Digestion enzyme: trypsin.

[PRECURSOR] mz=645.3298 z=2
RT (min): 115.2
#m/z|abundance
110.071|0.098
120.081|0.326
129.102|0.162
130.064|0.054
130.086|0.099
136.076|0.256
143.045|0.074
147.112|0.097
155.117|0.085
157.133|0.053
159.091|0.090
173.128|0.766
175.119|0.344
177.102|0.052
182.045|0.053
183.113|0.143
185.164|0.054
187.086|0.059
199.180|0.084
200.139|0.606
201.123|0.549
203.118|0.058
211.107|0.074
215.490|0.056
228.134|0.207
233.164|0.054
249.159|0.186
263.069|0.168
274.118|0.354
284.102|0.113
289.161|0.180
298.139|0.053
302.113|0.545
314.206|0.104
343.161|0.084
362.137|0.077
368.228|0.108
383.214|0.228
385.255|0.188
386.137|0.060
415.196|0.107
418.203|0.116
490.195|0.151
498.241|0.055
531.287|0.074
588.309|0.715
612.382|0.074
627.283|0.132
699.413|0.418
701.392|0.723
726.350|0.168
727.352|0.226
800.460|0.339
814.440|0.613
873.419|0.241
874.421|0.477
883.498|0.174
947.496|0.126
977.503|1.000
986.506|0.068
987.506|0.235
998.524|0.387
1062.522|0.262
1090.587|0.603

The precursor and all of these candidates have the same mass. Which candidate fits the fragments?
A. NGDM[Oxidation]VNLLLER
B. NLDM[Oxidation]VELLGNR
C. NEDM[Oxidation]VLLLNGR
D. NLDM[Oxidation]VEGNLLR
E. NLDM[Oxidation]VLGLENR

Answer: E (NLDM[Oxidation]VLGLENR).

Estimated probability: 0.99
Labelled peaks: 175.119 = y(1); 200.139 = a(2); 211.107 = b(2)-NH3; 228.134 = b(2); 289.161 = y(2); 343.161 = b(3); 362.137 = internal DM[Oxidation]V; 418.203 = y(3); 490.195 = b(4); 531.287 = y(4); 588.309 = y(5); 701.392 = y(6); 800.460 = y(7); 883.498 = y(8)-CH4SO; 947.496 = y(8); 998.524 = y(9)-CH4SO; 1062.522 = y(9)